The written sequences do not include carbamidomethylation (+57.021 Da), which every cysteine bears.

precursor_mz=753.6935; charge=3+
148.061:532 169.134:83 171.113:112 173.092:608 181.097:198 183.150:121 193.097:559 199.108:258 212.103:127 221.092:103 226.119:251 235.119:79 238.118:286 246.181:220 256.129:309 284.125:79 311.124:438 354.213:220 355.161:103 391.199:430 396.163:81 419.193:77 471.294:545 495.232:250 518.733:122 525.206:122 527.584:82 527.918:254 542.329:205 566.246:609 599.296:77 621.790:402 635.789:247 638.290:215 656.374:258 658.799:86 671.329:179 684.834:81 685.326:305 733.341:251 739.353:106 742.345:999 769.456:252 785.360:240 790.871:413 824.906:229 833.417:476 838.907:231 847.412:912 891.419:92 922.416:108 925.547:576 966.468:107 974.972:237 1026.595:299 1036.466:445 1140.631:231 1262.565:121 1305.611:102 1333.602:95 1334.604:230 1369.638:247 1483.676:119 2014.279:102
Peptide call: DGNHTLFHNPHVNPLPTGYE
Reliability: 99%
Also possible: none close
PTMs: none | Molecular formula: C101H143N29O31 | Precursor mass error: +3.6 ppm | Intensity explained: 54% | Bonds covered: 12 of 19 | Precursor neutral mass: 2258.059 Da | Residues whose order the peaks leave open: D1-T5, P10-H11, P16-G18
Matched peaks: y1 at 148.061; PT-CO internal at 171.113; PT-H2O internal at 181.097; GY-CO internal at 193.097; PT internal at 199.108; NP internal at 212.103; GY internal at 221.092; PH internal at 235.119; PTG-H2O internal at 238.118; PTG internal at 256.129; y2 at 311.124; PTGY internal at 419.193; b9^2 at 518.733; b5 at 525.206; y5 at 566.246; b11^2 at 635.789; b6 at 638.290; b12^2 at 685.326; b13-H2O^2 at 733.341; b13^2 at 742.345; b7 at 785.360; b14^2 at 790.871; b15-NH3^2 at 838.907; b15^2 at 847.412; b8 at 922.416; b18-NH3^2 at 966.468; b18^2 at 974.972; b9 at 1036.466; b12 at 1369.638; b13 at 1483.676

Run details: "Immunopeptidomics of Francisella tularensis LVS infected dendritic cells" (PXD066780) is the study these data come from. These are peptides measured without any protease digest. Mass spectrometer: Q Exactive.